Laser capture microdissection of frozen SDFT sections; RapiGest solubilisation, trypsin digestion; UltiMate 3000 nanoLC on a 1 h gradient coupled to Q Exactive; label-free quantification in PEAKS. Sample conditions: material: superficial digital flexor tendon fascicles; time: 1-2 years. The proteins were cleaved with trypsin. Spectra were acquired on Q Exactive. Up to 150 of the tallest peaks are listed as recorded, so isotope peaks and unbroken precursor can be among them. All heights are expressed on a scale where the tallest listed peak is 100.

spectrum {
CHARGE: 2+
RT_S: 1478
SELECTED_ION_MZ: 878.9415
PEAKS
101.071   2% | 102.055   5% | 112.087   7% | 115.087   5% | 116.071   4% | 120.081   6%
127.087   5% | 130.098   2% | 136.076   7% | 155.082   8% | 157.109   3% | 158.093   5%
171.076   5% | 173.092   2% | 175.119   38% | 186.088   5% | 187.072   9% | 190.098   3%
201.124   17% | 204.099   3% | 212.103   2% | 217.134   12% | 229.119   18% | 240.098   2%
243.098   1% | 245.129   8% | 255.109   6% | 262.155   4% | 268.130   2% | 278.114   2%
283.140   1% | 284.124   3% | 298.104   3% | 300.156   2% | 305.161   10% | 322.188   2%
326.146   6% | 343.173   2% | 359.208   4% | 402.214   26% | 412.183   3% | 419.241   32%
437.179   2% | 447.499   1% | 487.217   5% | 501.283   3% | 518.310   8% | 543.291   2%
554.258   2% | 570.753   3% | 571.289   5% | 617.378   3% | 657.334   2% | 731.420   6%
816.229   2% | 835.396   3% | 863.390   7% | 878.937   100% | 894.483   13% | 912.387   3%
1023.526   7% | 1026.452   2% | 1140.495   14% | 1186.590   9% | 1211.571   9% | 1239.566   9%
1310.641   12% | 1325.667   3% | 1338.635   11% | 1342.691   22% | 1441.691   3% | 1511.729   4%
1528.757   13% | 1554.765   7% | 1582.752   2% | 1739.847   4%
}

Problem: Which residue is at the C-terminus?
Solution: Arginine, written R.

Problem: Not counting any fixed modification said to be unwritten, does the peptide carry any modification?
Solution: No, none.

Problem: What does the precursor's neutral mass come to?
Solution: M = (m/z − 1.00728) × 2 = 1755.868 Da.

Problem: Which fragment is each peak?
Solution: y1 +R at 175.12; y2 +F at 322.19; y3 +P at 419.24; y4 +V at 518.31; y5 +V at 617.38; y6 +N at 731.42; y7 +Y at 894.48; y8 +E at 1023.53; y9 +Y at 1186.59; y10 +R at 1342.69; y12 +AD at 1528.76; b2 +VE at 229.12; b3 +A at 300.16; b5 +DR at 571.29; b7 +YE at 863.39; b8 +Y at 1026.45; b9 +N at 1140.50; b9 2+ at 570.75; b10 +V at 1239.57; b11 +V at 1338.64; b13 +PF at 1582.75; y1-H2O at 157.11; y1-NH3 at 158.09; y2-NH3 at 305.16; y3-NH3 at 402.21; y4-NH3 at 501.28; y10-NH3 at 1325.67; y12-NH3 at 1511.73; b5-NH3 at 554.26; a2 at 201.12; a5 at 543.29; a7 at 835.40; a10 at 1211.57; a11 at 1310.64; a13 at 1554.77; prec 2+ at 878.94; internal AD at 187.07; internal PF-CO at 217.13; internal PF at 245.13; internal YN at 278.11; internal ADR at 343.17; immonium E at 102.06; immonium R-NH3 at 112.09; immonium F at 120.08; immonium Y at 136.08

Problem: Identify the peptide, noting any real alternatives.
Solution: VEADRYEYNVVPFR
Match confidence: almost certain

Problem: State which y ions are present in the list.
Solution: y1, y2, y3, y4, y5, y6, y7, y8, y9, y10 and y12.

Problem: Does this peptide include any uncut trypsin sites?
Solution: 1; cleavage was missed after R5.

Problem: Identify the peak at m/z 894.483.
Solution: The signal at m/z 894.483 is annotated y7: the last 7 residues (YNVVPFR), charge 1+.

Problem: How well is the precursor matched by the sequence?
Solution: The expected m/z is 878.9363, making the error +5.9 ppm.